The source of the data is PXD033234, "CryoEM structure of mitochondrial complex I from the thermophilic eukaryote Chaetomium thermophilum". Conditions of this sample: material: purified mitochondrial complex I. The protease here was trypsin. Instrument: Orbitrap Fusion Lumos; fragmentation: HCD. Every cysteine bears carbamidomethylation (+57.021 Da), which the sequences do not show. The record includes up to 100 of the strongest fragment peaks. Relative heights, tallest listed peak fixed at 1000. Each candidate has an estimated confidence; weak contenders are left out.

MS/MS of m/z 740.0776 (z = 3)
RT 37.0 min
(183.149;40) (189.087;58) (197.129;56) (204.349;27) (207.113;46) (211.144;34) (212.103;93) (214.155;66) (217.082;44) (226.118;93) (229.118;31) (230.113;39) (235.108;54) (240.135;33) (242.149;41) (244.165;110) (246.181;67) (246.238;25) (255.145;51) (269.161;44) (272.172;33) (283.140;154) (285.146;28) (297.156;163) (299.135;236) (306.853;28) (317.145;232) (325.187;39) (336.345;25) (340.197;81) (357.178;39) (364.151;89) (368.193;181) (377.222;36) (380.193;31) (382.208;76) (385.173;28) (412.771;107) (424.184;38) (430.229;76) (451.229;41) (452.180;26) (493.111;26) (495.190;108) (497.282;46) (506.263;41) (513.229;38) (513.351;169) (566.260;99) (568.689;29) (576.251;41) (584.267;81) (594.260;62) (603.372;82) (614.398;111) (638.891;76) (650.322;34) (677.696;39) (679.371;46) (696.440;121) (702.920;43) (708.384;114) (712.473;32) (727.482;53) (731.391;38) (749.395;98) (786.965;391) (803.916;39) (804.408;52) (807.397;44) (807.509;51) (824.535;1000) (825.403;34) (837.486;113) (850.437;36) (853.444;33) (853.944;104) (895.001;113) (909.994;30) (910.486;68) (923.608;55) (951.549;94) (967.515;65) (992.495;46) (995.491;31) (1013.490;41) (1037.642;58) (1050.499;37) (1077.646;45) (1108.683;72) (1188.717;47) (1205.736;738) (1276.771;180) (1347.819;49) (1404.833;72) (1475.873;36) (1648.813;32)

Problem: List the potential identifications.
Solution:
#1 STQIDTPAGAAPANVPLTPLRK 0.99

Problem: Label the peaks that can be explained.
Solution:
internal-PL-CO: 183.149
b2: 189.087
internal-VP: 197.129
internal-PL: 211.144
internal-TQ-H2O: 212.103
internal-QI-CO: 214.155
internal-DT: 217.082
internal-PAG: 226.118
internal-ID: 229.118
internal-TQ: 230.113
internal-AAP: 240.135
internal-QI: 242.149
internal-PAN: 283.140
internal-PAGA: 297.156
b3-H2O: 299.135
b3: 317.145
internal-QID: 357.178
internal-PAGAA: 368.193
internal-PANV: 382.208
internal-DTPA: 385.173
y7^2: 412.771
b4: 430.229
y4: 513.351
y11^2: 603.372
y5: 614.398
y12^2: 638.891
y14^2: 702.920
y6: 727.482
y16^2: 786.965
y7-NH3: 807.509
y7: 824.535
y17^2: 837.486
y18^2: 895.001
y8: 923.608
y19^2: 951.549
b11: 1013.490
y9: 1037.642
y10: 1108.683
y11-NH3: 1188.717
y11: 1205.736
y12: 1276.771
y13: 1347.819
y14: 1404.833
y15: 1475.873

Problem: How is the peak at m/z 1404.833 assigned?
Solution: m/z 1404.833 corresponds to y14, i.e. the last 14 residues (GAAPANVPLTPLRK), charge 1+.

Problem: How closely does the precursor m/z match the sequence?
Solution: That is an error of -0.3 ppm, since the calculated m/z is 740.0779.